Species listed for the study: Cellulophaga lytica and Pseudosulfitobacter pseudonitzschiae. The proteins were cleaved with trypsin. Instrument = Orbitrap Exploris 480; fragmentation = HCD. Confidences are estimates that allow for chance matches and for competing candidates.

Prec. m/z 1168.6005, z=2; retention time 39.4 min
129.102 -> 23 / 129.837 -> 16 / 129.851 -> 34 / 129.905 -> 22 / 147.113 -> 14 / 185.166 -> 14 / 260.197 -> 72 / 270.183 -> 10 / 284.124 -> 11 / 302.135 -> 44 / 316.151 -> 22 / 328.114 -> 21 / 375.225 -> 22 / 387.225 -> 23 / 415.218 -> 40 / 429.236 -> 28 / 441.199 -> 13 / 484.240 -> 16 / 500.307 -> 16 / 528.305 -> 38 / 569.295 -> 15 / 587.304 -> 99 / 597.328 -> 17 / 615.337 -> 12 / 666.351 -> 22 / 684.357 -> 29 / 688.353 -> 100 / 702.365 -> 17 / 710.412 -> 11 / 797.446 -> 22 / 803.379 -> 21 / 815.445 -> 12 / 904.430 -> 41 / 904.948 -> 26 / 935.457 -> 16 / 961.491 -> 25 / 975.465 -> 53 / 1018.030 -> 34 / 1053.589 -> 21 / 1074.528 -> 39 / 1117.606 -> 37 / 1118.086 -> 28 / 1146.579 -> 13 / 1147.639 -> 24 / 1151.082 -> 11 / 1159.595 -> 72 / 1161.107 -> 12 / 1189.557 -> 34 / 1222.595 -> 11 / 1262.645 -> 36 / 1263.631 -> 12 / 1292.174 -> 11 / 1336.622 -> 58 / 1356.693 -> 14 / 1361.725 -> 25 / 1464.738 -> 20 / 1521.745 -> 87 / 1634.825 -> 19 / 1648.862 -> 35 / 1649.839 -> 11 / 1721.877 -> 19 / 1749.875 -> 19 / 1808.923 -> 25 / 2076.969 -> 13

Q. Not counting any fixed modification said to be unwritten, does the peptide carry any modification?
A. The answer is no.

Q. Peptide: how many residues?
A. Length: 22 residues.

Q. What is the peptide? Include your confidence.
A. VSDLLSSIGKFDVATDTPDDLK [very strong]

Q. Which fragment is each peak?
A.
* 129.102 = y1-H2O
* 147.113 = y1
* 260.197 = y2
* 284.124 = b3-H2O
* 302.135 = b3
* 316.151 = int. SDL
* 328.114 = int. PDD
* 375.225 = y3
* 387.225 = a4
* 415.218 = b4
* 429.236 = int. SDLL
* 441.199 = int. PDDL
* 500.307 = a5
* 528.305 = b5
* 569.295 = y5-H2O
* 587.304 = y5
* 597.328 = b6-H2O
* 615.337 = b6
* 684.357 = b7-H2O
* 688.353 = y6
* 702.365 = b7
* 797.446 = b8-H2O
* 803.379 = y7
* 815.445 = b8
* 904.430 = y8
* 904.948 = y17²⁺
* 961.491 = y18²⁺
* 975.465 = y9
* 1018.030 = y19²⁺
* 1074.528 = y10
* 1147.639 = b11
* 1159.595 = p-H2O²⁺
* 1189.557 = y11
* 1262.645 = b12
* 1336.622 = y12
* 1361.725 = b13
* 1464.738 = y13
* 1521.745 = y14
* 1634.825 = y15
* 1648.862 = b16
* 1721.877 = y16
* 1749.875 = b17
* 1808.923 = y17
* 2076.969 = b20

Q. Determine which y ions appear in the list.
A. y1, y2, y3, y5, y6, y7, y8, y9, y10, y11, y12, y13, y14, y15, y16, y17, y18 and y19.